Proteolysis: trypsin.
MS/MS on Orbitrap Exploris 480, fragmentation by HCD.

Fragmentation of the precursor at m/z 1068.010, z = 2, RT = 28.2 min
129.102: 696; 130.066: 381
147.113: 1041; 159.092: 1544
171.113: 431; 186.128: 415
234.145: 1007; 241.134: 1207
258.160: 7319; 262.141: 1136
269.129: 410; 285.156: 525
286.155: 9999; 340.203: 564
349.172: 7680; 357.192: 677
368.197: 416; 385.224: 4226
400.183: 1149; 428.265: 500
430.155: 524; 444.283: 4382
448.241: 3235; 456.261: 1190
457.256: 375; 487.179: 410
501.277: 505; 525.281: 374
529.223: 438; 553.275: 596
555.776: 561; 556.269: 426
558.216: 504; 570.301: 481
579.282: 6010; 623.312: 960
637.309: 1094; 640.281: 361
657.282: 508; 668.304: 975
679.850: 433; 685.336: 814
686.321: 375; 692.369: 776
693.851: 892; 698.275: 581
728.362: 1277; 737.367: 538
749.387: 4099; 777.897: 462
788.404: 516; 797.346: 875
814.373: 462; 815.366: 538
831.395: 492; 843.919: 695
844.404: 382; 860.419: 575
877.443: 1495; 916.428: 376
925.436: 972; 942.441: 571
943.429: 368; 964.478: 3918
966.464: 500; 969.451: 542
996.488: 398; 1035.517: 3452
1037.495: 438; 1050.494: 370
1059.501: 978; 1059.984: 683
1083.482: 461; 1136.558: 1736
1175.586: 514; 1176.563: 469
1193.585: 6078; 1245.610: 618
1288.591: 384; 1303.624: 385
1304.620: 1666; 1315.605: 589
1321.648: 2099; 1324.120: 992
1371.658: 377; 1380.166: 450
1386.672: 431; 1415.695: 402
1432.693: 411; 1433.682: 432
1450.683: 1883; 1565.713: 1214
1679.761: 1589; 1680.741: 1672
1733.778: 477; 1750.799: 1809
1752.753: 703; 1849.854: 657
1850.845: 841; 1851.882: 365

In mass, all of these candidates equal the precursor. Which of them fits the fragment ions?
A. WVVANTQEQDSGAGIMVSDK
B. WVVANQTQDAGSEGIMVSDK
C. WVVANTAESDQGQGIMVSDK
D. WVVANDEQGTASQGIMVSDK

D, namely WVVANDEQGTASQGIMVSDK.

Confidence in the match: 99%
Fragment ions: 286.155 is b2 | 349.172 is y3 | 258.160 is a2 | 1193.585 is y12 | 579.282 is y5 | 385.224 is b3 | 749.387 is y7 | 964.478 is y9 | 1035.517 is y10 | 448.241 is y4 | 1321.648 is y13 | 1450.683 is y14 | 1750.799 is y17 | 1136.558 is y11 | 1304.620 is y13-NH3 | 1679.761 is y16 | 159.092 is immonium W | 877.443 is y8 | 1565.713 is y15 | 456.261 is b4 | 400.183 is int(VAND) | 262.141 is y2 | 147.113 is y1 | 1059.501 is parent-NH3 2+ | 668.304 is b6-NH3 | 925.436 is y18 2+ | 797.346 is b7-NH3 | 1850.845 is y18 isotope | 685.336 is b6 | 692.369 is y6 | 129.102 is y1-H2O | 1849.854 is y18 | 553.275 is b5-NH3 | 860.419 is y8-NH3 | 942.441 is b8 | 285.156 is int(VAN) | 430.155 is int(ANDE) | 1175.586 is y12-H2O | 428.265 is a4 | 966.464 is y19-NH3 2+ | 570.301 is b5 | 1733.778 is y17-NH3 | 1176.563 is y12-NH3 | 814.373 is b7 | 1083.482 is b10-NH3 | 171.113 is int(VA) | 487.179 is int(NDEQ) | 1303.624 is y13-H2O | 916.428 is y18-H2O 2+